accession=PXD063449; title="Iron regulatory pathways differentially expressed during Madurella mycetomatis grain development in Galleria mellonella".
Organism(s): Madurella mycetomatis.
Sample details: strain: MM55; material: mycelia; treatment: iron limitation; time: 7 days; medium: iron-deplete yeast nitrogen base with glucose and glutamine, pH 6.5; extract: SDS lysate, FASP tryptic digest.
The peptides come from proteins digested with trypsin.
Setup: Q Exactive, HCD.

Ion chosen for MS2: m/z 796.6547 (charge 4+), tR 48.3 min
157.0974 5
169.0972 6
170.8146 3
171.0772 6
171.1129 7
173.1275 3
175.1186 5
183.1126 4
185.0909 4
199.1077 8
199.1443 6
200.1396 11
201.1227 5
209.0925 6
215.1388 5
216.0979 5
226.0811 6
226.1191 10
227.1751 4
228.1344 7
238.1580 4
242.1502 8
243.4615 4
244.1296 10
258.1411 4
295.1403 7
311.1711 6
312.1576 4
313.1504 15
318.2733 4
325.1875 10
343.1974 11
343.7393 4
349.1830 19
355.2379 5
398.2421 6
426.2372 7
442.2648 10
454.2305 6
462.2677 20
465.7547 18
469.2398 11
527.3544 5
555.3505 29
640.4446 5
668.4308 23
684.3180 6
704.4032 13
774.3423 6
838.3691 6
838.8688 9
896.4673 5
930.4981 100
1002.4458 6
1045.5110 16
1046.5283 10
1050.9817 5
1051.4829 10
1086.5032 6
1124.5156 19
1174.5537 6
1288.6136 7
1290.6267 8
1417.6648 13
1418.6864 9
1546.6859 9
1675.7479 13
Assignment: DKVVLIQVTSPTNIEEENEDPENKISSR
Chance of being right: 0.99
Error: -1.4 ppm
Matched intensity: 78%
Backbone bonds with an ion: 18 of 27
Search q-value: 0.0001
Source protein: Trehalose-phosphatase (MMYC01_201933, A0A175WCT4)
Organism: Madurella mycetomatis
Order taken from the database: D1-K2, Q7-S10, T12-I14, P21-E22, N23-K24
Ion assignments: y1 at 175.12, y3 at 349.18, y4 at 462.27, y6 at 704.40, y8 at 930.50, y8^2 at 465.75, y9 at 1045.51, y10 at 1174.55, y11 at 1288.61, y12 at 1417.66, y13 at 1546.69, y14 at 1675.75, y14^2 at 838.37, y17^2 at 1002.45, y18^2 at 1050.98, b2 at 244.13, b3 at 343.20, b4 at 442.26, b5 at 555.35, b6 at 668.43, b2-H2O at 226.12, b3-H2O at 325.19, a5 at 527.35, internal SP-CO at 157.10, internal PT-CO at 171.11, internal VT-CO at 173.13, internal VT-H2O at 183.11, internal SP at 185.09, internal PT at 199.11, internal VV at 199.14, internal QV-CO at 200.14, internal VT at 201.12, internal TN at 216.10, internal LI at 227.18, internal QV at 228.13, internal IQ at 242.15, internal PTN-H2O at 295.14, internal PTN at 313.15, internal PTNI at 426.24, internal PENK at 469.24, internal PTNIEE at 684.32, y14^2 isotope at 838.87, y18^2 isotope at 1051.48